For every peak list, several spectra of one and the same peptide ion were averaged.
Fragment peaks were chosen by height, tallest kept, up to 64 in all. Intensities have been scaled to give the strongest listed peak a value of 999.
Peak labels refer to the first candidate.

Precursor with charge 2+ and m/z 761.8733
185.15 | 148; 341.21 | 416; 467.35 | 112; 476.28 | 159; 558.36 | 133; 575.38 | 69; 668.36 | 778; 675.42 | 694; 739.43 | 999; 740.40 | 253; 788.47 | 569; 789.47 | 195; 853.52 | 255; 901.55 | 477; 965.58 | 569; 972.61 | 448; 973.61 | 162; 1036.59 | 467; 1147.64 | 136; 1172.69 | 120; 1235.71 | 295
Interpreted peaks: b(3)-H2O = 341.21, b(5) = 558.36, y(6) = 668.36, y(7) = 739.43, y(7) 13C = 740.40, y(9) = 965.58, y(10) = 1036.59, y(11)-NH3 = 1147.64, y(12) = 1235.71
Assignment: WTAQALLAGADM(+15.99)MK (toss-up); or WTAQALLAGADMM(+15.99)K (toss-up)

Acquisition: Sample: Zea mays. Acquired with HCD fragmentation. Fragment tolerance: 0.5 m/z.